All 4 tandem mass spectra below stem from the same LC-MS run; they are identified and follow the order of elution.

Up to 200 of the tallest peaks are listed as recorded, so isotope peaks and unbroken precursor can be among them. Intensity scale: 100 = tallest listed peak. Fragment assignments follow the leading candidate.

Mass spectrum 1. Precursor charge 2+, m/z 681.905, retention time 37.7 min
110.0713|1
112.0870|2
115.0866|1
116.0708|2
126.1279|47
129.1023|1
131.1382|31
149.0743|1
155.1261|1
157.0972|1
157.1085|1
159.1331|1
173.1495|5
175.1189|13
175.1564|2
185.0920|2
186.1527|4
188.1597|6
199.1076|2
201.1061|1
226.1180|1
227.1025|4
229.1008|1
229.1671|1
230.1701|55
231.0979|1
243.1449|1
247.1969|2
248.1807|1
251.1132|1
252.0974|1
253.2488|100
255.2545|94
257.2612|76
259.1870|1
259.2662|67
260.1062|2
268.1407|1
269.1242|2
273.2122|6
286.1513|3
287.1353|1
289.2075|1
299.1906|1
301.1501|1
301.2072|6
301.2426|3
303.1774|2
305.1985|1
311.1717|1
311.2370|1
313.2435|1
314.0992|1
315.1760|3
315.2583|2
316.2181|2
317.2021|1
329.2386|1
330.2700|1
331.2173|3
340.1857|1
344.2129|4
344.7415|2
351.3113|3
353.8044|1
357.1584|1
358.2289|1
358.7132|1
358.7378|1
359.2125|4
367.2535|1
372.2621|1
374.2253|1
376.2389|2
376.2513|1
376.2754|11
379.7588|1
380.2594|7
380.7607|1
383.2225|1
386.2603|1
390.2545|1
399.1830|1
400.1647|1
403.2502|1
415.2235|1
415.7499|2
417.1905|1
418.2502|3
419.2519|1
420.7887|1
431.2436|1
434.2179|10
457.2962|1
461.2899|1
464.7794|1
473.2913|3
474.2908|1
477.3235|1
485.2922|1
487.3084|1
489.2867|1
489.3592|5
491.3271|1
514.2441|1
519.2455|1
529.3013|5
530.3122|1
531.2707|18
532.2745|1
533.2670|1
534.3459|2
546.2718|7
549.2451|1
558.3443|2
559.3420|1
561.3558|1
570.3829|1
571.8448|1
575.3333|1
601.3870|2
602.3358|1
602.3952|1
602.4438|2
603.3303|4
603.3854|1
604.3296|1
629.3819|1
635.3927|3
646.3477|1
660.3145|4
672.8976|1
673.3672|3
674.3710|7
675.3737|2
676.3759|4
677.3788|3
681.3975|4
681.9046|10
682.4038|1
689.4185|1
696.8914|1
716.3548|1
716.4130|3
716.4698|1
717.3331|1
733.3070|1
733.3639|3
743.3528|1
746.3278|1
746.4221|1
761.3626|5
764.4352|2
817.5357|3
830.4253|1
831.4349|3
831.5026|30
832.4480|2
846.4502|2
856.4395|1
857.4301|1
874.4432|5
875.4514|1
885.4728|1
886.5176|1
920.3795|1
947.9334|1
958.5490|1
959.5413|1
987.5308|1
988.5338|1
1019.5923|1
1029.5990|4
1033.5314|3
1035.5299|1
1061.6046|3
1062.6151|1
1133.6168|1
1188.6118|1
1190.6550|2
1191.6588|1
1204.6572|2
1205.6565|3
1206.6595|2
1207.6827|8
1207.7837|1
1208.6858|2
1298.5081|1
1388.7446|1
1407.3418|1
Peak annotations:
126.1279  reporter ion
131.1382  reporter ion
230.1701  tag ion
316.2181  a1
344.2129  b1
376.2754  y1
403.2502  a2
431.2436  b2
489.3592  y2
546.2718  b3
602.4438  y3
660.3145  b4
672.8976  prec-H2O++
681.9046  prec++
682.4038  prec++ isotope
733.3639  a5
743.3528  b5-H2O
761.3626  b5
817.5357  y5
846.4502  a6
856.4395  b6-H2O
874.4432  b6
875.4514  b6 isotope
959.5413  a7
987.5308  b7
988.5338  b7 isotope
1019.5923  y7
Candidates: {"[+229.1629]-NSDNTLIK[+229.1629]": "90%"}

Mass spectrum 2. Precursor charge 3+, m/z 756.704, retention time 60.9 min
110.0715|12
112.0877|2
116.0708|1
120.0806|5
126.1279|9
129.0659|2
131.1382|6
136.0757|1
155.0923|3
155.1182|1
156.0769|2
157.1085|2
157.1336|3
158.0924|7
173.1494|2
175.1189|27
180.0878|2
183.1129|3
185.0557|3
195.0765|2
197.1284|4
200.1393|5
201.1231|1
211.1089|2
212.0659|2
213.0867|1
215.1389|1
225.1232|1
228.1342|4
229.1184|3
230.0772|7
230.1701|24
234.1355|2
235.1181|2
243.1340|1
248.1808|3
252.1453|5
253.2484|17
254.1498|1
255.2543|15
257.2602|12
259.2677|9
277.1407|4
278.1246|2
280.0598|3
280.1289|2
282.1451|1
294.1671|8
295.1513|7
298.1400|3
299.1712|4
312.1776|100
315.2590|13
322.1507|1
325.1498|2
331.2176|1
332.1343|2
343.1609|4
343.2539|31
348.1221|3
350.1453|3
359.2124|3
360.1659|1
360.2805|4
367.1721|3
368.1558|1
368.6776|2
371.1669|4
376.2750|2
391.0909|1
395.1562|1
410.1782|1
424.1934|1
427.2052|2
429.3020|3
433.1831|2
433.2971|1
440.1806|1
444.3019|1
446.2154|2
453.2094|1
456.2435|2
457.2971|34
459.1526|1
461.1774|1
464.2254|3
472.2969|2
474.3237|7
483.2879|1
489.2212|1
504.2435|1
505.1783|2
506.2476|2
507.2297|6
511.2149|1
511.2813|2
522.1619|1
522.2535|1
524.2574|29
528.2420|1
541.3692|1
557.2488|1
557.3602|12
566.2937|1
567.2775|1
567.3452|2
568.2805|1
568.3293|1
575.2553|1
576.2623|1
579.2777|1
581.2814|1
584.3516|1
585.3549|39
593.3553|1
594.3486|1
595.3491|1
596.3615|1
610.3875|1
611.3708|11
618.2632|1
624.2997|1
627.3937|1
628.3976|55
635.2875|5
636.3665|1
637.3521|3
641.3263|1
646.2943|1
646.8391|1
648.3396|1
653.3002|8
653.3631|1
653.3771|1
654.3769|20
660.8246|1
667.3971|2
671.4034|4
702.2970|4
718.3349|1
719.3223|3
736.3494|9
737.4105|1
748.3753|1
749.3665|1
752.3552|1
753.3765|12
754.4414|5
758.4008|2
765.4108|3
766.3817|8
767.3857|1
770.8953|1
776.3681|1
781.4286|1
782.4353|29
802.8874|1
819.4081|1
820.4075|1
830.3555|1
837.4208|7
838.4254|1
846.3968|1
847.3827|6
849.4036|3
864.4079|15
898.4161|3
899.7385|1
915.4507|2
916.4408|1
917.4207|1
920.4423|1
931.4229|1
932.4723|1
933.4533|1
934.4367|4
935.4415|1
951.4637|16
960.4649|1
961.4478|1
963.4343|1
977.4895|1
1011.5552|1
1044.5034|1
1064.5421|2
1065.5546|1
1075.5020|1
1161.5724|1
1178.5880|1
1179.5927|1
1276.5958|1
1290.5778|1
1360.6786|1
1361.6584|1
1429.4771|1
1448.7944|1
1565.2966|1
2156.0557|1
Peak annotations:
110.0715  imm H
112.0877  imm R-NH3
126.1279  reporter ion
131.1382  reporter ion
157.1085  y1-H2O
158.0924  y1-NH3
175.1189  y1
200.1393  internal NI-CO
201.1231  internal LD-CO
213.0867  internal PD
215.1389  internal LE-CO
225.1232  internal LE-H2O
228.1342  internal NI
229.1184  internal LD
230.0772  internal DN
230.1701  tag ion
243.1340  internal LE
294.1671  y2-H2O
295.1513  y2-NH3
299.1712  internal INA
312.1776  y2
315.2590  a1
343.1609  internal LDN
343.2539  b1
350.1453  internal PDH
410.1782  y3-NH3
427.2052  y3
429.3020  a2
456.2435  internal LDNI
457.2971  b2
506.2476  y4-H2O
507.2297  y4-NH3
524.2574  y4
557.3602  a3
567.3452  b3-H2O
568.3293  b3-NH3
581.2814  y10-NH3++
585.3549  b3
635.2875  y5-H2O
653.3002  y5
748.3753  y6-H2O
766.3817  y6
767.3857  y6 isotope
819.4081  y7-H2O
820.4075  y7-H2O isotope
837.4208  y7
838.4254  y7 isotope
933.4533  y8-H2O
934.4367  y8-NH3
935.4415  y8-NH3 isotope
951.4637  y8
963.4343  y16++
1064.5421  y9
1065.5546  y9 isotope
1161.5724  y10-NH3
1178.5880  y10
1179.5927  y10 isotope
1276.5958  y11-NH3
Candidates: {"[+229.1629]-LNQC[+45.9877]QLDNINALEPDHR": "90%"}

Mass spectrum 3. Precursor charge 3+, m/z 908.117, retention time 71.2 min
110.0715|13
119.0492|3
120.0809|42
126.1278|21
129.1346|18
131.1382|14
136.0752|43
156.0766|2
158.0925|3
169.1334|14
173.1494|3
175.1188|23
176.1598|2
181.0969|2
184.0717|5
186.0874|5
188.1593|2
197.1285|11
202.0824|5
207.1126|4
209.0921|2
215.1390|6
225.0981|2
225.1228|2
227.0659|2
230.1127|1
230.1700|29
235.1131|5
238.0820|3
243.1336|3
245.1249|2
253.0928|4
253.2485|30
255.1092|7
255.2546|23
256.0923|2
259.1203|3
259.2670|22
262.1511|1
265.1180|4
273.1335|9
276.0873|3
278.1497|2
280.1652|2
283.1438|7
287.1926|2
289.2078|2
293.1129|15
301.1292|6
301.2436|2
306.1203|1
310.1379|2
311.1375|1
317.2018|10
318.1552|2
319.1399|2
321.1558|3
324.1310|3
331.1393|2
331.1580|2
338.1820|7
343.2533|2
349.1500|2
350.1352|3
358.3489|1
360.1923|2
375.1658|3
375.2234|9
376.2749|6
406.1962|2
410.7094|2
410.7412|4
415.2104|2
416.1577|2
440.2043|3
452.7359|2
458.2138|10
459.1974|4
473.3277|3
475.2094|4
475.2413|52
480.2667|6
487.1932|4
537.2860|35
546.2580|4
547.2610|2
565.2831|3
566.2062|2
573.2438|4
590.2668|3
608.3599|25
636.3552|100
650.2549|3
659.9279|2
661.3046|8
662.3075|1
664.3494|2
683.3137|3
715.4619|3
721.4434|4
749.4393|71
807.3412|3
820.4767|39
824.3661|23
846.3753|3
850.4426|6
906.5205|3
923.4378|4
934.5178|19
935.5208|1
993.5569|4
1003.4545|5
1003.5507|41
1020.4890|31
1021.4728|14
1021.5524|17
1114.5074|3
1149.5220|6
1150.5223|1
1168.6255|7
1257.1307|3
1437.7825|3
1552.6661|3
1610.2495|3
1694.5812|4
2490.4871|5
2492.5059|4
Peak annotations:
110.0715  imm H
120.0809  imm F
126.1278  reporter ion
129.1346  reporter ion
131.1382  reporter ion
136.0752  imm Y
158.0925  y1-NH3
169.1334  internal PV-CO
175.1188  y1
184.0717  internal NS-H2O
186.0874  internal AN
197.1285  internal PV
202.0824  internal NS
215.1390  internal EL-CO
225.0981  internal DH-CO
225.1228  internal EL-H2O
230.1700  tag ion
243.1336  internal EL
253.0928  internal DH
265.1180  internal YE-CO
273.1335  internal HY-CO
283.1438  internal FY-CO
289.2078  a1
293.1129  internal YE
301.1292  internal HY
311.1375  internal FY
317.2018  b1
321.1558  y2-NH3
324.1310  internal ADH
331.1393  internal NSF-H2O
331.1580  y5++
338.1820  y2
349.1500  internal NSF
350.1352  internal YAD
360.1923  internal PVY
406.1962  internal YEL
416.1577  internal DHY
458.2138  y3-NH3
475.2413  y3
480.2667  b2
487.1932  internal YADH
537.2860  b3
546.2580  internal PVYAD
547.2610  internal PVYAD isotope
573.2438  y4-NH3
590.2668  y4
608.3599  a4
636.3552  b4
661.3046  y5
662.3075  y5 isotope
683.3137  internal PVYADH
721.4434  a5
749.4393  b5
807.3412  y6-NH3
820.4767  b6
824.3661  y6
906.5205  a7
923.4378  y7
934.5178  b7
935.5208  b7 isotope
993.5569  a8
1003.4545  y8-NH3
1020.4890  y8
1021.5524  b8
1149.5220  y9
1150.5223  y9 isotope
1168.6255  b9
Candidates: {"[+229.1629]-SYGVIANSFYELEPVYADHYR": "99%"}

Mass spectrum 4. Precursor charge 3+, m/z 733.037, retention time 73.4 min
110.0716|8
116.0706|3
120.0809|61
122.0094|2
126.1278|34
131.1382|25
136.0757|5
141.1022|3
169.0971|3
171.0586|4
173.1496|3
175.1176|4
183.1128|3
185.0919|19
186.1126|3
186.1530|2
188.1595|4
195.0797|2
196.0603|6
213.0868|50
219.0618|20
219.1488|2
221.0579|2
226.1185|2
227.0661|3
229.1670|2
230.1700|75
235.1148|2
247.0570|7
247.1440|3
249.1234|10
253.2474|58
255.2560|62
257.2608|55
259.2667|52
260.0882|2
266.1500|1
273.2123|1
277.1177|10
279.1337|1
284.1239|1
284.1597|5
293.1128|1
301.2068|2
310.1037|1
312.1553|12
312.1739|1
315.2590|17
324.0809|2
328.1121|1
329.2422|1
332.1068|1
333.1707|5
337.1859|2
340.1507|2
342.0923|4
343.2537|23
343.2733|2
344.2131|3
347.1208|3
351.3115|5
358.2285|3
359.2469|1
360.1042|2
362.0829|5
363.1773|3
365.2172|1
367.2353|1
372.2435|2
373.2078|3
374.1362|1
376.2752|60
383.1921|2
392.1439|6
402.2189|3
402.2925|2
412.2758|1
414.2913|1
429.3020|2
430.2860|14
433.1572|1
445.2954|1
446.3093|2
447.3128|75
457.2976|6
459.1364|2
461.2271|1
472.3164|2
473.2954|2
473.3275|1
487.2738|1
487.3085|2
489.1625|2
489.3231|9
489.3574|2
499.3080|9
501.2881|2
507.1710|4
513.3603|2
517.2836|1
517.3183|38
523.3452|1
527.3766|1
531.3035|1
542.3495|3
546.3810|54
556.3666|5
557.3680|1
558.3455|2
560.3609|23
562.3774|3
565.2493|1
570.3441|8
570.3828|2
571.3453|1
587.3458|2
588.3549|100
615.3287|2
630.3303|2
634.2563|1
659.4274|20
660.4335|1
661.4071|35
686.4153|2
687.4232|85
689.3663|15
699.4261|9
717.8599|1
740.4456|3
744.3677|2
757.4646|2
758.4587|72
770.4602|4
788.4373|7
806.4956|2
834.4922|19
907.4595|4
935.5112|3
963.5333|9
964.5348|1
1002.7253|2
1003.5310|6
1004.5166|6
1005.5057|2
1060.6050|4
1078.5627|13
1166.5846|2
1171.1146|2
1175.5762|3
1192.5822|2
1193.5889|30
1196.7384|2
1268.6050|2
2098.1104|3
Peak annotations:
120.0809  imm F
126.1278  reporter ion
131.1382  reporter ion
185.0919  internal DP-CO
213.0868  internal DP
219.0618  internal PC[+45.9877]-CO
219.1488  internal VF-CO
230.1700  tag ion
247.0570  internal PC[+45.9877]
247.1440  internal VF
249.1234  internal FE-CO
277.1177  internal FE
312.1553  internal PDV
315.2590  a1
328.1121  internal DDP
342.0923  internal EDD-H2O
343.2537  b1
359.2469  y1-NH3
360.1042  internal EDD
362.0829  internal DPC[+45.9877]
374.1362  internal FED-H2O
376.2752  y1
383.1921  internal PDVA
392.1439  internal FED
402.2925  a2
412.2758  b2-H2O
429.3020  y2-H2O
430.2860  b2
447.3128  y2
459.1364  internal DPC[+45.9877]P
489.3231  a3
499.3080  b3-H2O
507.1710  internal FEDD
517.3183  b3
546.3810  y3
560.3609  a4
570.3441  b4-H2O
571.3453  b4-H2O isotope
588.3549  b4
659.4274  a5
660.4335  a5 isotope
661.4071  y4
687.4232  b5
740.4456  y5-H2O
758.4587  y5
806.4956  a6
834.4922  b6
907.4595  y6
963.5333  b7
964.5348  b7 isotope
1004.5166  y7
1078.5627  b8
1175.5762  b9-H2O
1193.5889  b9
Candidates: {"[+229.1629]-ISSAVFEDDPC[+45.9877]PDVAK[+229.1629]": "90%"}

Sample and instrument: Source species: Lathyrus oleraceus subsp. oleraceus. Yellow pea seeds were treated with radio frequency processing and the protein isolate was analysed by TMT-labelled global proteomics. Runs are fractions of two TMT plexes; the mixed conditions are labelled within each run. Sample conditions: material: seed protein isolate. The enzyme used for digestion was trypsin. Recorded on Q Exactive.